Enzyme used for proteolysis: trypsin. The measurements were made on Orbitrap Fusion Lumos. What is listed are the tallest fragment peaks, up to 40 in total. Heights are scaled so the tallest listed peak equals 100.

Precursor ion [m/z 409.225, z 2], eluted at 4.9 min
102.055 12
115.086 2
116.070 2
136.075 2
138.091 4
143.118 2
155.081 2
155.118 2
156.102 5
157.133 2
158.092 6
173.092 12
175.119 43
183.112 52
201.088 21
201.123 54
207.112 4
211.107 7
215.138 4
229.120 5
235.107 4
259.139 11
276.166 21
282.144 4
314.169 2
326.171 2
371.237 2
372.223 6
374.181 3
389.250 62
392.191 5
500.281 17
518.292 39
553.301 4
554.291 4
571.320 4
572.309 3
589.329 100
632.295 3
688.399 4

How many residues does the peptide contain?
Length: 7 residues.

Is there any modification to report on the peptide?
Negative.

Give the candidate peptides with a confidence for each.
EVAELTR
Assignment confidence: very strong, 99%

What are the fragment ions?
102.055 = a1 | 158.092 = y1-NH3 | 173.092 = internal AE-CO | 175.119 = y1 | 201.088 = internal AE | 201.123 = a2 | 211.107 = b2-H2O | 215.138 = internal LT | 229.120 = b2 | 259.139 = y2-NH3 | 276.166 = y2 | 282.144 = b3-H2O | 314.169 = internal AEL | 371.237 = y3-H2O | 372.223 = y3-NH3 | 389.250 = y3 | 500.281 = y4-H2O | 518.292 = y4 | 571.320 = y5-H2O | 589.329 = y5 | 688.399 = y6